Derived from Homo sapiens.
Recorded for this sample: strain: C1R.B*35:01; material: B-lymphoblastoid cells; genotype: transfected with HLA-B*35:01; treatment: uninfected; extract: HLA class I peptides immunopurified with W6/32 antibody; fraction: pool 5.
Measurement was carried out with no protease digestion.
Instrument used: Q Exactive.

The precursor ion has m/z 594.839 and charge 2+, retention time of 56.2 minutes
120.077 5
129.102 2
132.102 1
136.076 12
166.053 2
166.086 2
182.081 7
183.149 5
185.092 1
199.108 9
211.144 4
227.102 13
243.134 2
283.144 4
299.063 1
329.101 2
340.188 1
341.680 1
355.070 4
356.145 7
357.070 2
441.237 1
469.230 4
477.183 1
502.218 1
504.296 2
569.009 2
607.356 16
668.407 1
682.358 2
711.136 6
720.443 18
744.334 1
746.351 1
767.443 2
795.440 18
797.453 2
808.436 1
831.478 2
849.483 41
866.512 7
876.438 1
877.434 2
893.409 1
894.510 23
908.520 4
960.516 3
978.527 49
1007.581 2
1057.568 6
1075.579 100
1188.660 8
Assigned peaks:
- 136.076: imm. Y
- 182.081: y(1)
- 183.149: a(2)
- 199.108: internal PE-CO
- 211.144: b(2)
- 227.102: internal PE
- 243.134: internal EL
- 340.188: b(3)
- 356.145: internal PEE
- 441.237: a(4)
- 469.230: b(4)
- 504.296: b(9)(2+)
- 607.356: y(5)
- 720.443: y(6)
- 767.443: a(7)
- 795.440: b(7)
- 831.478: y(7)-H2O
- 849.483: y(7)
- 908.520: b(8)
- 960.516: y(8)-H2O
- 978.527: y(8)
- 1007.581: b(9)
- 1057.568: y(9)-H2O
- 1075.579: y(9)
- 1188.660: p
Peptide: IPEELGRLVY
Assignment confidence: very strong
Not ruled out: n/a
Formula: C55H89N13O16
Intensity explained: 80%
Backbone bonds with an ion: 8 of 9
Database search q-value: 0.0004
From protein: Probable phospholipid-transporting ATPase IIB (ATP9B, O43861)
Protein positions: 455-464
Taxon: Homo sapiens
Neutral mass: 1187.663 Da